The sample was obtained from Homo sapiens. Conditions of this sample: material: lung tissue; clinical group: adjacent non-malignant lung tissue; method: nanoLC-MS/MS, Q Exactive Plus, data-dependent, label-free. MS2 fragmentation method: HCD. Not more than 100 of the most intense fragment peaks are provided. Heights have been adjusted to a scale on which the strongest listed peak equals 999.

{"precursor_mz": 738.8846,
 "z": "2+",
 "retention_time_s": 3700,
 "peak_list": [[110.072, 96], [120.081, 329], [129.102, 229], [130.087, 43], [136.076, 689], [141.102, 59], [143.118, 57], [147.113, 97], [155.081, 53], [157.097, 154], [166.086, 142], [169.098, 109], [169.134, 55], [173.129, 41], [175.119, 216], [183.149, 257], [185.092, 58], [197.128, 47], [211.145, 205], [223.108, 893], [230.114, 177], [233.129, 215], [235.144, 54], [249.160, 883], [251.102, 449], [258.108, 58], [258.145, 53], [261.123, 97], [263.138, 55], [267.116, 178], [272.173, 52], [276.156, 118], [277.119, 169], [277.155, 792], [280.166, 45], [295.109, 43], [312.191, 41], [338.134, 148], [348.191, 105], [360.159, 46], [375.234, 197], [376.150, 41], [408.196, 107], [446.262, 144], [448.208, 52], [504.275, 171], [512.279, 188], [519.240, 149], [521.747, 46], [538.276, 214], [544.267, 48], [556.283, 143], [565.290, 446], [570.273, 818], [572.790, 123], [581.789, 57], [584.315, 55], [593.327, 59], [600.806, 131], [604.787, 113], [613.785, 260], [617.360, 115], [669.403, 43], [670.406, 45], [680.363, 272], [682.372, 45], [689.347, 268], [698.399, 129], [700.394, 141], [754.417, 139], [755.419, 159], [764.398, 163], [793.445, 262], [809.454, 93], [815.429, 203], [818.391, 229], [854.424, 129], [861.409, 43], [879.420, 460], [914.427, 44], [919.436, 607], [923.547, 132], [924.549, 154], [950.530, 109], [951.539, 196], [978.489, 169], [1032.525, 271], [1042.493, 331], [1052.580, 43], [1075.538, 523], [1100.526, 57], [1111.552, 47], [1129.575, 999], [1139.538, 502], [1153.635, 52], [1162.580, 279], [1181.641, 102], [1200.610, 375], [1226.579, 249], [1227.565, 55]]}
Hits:
  LYAPLTEGLAGDEK: 99%
Modifications: none | Theoretical neutral mass: 1475.7508 Da | Explained intensity: 35% | Organism: Homo sapiens | Measured neutral mass: 1475.755 Da | Stretches of unproven order: L1-Y2, G8-L9, G11-D12
Assignments:
y1-H2O 129.102
y1-NH3 130.087
imm Y 136.076
y1 147.113
a2 249.160
y2-H2O 258.145
y2 276.156
b2 277.155
int PLT 312.191
b3 348.191
y4 448.208
y5 519.240
y11-H2O²⁺ 556.283
y11²⁺ 565.290
y12²⁺ 600.806
y7 689.347
y8 818.391
y9 919.436
y10 1032.525
y11 1129.575
y12 1200.610